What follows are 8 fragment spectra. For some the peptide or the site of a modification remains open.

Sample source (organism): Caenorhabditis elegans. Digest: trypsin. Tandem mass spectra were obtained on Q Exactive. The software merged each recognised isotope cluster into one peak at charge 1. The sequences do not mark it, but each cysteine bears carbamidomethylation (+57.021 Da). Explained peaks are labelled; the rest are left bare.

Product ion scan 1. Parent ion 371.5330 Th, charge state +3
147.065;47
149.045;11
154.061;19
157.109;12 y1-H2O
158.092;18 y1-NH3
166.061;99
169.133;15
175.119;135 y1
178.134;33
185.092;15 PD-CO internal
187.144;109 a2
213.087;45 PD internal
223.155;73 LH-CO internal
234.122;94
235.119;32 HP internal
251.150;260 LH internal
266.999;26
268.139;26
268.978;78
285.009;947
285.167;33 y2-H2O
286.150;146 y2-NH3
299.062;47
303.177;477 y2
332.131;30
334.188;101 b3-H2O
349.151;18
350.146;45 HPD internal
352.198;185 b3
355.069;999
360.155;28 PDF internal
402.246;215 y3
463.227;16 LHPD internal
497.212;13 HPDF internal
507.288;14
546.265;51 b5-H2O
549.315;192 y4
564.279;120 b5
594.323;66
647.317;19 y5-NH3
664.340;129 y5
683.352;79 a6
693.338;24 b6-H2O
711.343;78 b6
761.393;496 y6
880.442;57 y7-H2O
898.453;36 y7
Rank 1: TLHPDFVQR
How sure: 99%
Theoretical neutral mass: 1111.5774 Da
Matched intensity: 56%

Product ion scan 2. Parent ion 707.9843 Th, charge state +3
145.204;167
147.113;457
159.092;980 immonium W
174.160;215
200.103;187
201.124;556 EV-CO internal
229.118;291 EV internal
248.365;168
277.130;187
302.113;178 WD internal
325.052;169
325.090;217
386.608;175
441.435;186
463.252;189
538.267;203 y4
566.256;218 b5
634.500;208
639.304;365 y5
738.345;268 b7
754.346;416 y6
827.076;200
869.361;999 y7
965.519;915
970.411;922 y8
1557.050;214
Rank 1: AHEEVATWDLTDDTFESR
How sure: 90%
Theoretical neutral mass: 2120.9287 Da
Matched intensity: 58%
Taxon: Caenorhabditis elegans

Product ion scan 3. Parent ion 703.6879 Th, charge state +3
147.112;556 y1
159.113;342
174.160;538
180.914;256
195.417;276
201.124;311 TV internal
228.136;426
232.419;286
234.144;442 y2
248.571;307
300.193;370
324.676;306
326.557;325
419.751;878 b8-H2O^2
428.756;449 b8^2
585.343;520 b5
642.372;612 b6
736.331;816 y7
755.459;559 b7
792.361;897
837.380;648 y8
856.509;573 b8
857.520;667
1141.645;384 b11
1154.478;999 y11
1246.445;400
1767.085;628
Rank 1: RLAPFGITVGEMTGDAQMSK
How sure: 99%
Theoretical neutral mass: 2108.0394 Da
Matched intensity: 56%
Taxon: Caenorhabditis elegans

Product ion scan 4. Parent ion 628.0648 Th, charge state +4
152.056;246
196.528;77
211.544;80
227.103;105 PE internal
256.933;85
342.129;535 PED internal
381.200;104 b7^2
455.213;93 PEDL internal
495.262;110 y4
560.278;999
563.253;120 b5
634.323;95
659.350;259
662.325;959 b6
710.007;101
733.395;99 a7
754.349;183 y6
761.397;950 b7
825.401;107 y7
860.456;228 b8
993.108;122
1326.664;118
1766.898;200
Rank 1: SRGDFVVVPEDLLEQACVANYK
How sure: 90%
Theoretical neutral mass: 2508.2319 Da
Matched intensity: 60%
Taxon: Caenorhabditis elegans

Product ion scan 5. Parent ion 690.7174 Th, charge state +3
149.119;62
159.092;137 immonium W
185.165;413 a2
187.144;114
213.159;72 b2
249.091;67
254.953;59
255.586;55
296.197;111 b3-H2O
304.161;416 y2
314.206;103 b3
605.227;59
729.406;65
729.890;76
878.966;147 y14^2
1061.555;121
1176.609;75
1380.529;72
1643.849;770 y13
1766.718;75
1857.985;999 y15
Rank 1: VITLWYRPPELLLGDER
How sure: 90%
Theoretical neutral mass: 2069.1310 Da
Matched intensity: 78%
Taxon: Caenorhabditis elegans

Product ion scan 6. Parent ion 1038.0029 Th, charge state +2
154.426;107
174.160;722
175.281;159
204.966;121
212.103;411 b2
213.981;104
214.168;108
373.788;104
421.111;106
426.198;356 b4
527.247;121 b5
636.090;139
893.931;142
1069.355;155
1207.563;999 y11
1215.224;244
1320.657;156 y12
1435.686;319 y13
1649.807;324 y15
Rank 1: NPDVTIDIGVAEDQISTCK
How sure: 90%
Theoretical neutral mass: 2073.9889 Da
Matched intensity: 55%
Taxon: Caenorhabditis elegans

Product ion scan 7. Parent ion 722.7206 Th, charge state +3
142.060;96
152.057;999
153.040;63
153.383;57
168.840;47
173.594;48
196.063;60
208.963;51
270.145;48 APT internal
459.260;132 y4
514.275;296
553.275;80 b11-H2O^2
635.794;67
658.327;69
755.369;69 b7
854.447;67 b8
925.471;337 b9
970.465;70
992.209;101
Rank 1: TRPVADDVAPTAATVIEPSQK
How sure: 60%

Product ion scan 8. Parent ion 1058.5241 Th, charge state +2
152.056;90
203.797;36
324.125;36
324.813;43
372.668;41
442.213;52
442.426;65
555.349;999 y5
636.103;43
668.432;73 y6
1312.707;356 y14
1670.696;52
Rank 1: DSPAGTSSTPGSSSSAALPPLTK
How sure: 60%